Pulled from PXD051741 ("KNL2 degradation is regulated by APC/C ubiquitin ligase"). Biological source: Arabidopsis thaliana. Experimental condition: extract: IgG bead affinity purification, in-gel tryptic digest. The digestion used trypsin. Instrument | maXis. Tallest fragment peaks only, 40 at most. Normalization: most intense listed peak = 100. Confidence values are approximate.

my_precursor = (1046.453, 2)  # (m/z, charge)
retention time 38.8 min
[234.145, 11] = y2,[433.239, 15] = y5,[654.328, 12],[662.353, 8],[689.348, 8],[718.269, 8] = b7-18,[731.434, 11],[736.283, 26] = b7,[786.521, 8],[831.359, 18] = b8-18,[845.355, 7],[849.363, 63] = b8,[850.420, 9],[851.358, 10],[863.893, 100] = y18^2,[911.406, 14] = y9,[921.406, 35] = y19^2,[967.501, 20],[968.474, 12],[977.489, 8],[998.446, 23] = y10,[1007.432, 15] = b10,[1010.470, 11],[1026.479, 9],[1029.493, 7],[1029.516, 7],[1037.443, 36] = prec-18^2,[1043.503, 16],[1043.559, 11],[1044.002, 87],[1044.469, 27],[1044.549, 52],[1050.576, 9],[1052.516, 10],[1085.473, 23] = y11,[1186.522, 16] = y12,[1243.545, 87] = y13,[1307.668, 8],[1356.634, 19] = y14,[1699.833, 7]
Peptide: SYDPSDAIGTSSEEGYAGASK
Reliability: 99%
Observed mass: 2090.891 Da
Order not fixed by the main ion series: S1-Y2, P4-A7, E13-Y16, A17-A19, S20-K21